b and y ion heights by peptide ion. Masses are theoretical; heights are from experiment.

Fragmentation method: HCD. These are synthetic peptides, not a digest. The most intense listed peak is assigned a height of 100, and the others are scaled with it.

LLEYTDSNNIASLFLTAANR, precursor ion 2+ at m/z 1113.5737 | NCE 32
175.119 11 y1
227.175 48 b2
289.162 13 y2
356.218 36 b3
360.199 22 y3
431.236 32 y4
519.281 6 b4
532.284 48 y5
645.368 32 y6
735.356 4 b6
792.436 50 y7
905.520 21 y8
992.552 55 y9
1050.474 5 b9
1063.589 100 y10
1163.558 6 b10
1176.674 26 y11
1290.716 27 y12
1404.759 18 y13
1491.791 24 y14
1606.818 20 y15
1707.866 18 y16

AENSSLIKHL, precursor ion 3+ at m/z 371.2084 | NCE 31
132.102 14 y1
201.087 16 b2
269.161 100 y2
312.216 9 y5 2+
355.732 9 y6 2+
397.256 31 y3
399.248 11 y7 2+
456.269 4 y8 2+
510.340 24 y4
623.424 13 y5
710.456 13 y6
797.488 8 y7

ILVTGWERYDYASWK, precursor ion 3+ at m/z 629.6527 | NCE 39
147.113 76 y1
227.175 100 b2
326.244 2 b3
333.192 57 y2
420.224 38 y3
491.261 12 y4
654.325 19 y5
730.833 9 y11 2+
769.352 3 y6
781.357 25 y12 2+
830.891 22 y13 2+
887.433 5 y14 2+
932.415 4 y7
1088.516 3 y8
1217.559 4 y9
1460.659 6 y11
1561.707 7 y12

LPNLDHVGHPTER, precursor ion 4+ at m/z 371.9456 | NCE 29
175.119 16 y1
211.144 3 b2
251.635 64 y4 2+
304.162 6 y2
311.495 5 y8 3+
320.164 9 y5 2+
325.187 6 b3
348.675 8 y6 2+
349.837 2 y9 3+
387.532 5 y10 3+
398.209 11 y7 2+
405.209 26 y3
425.546 11 y11 3+
438.271 1 b4
457.897 77 y12 3+
466.738 32 y8 2+
502.262 100 y4
524.252 29 y9 2+
553.298 1 b5
580.794 30 y10 2+
637.815 57 y11 2+
639.321 11 y5
690.357 1 b6
696.342 47 y6
795.411 15 y7
846.447 1 b8
932.470 3 y8
1047.497 3 y9

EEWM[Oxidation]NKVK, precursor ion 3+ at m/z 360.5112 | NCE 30
147.113 100 y1
187.642 5 y3 2+
244.663 23 y4 2+
246.181 57 y2
259.092 3 b2
318.181 62 y5 2+
374.276 33 y3
411.221 52 y6 2+
475.742 4 y7 2+
488.319 48 y4
635.354 48 y5

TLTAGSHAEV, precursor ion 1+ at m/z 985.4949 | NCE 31
455.225 100 y4
542.257 23 y5
599.278 42 y6
668.336 64 b7
670.315 28 y7
739.373 79 b8
771.363 34 y8
868.416 61 b9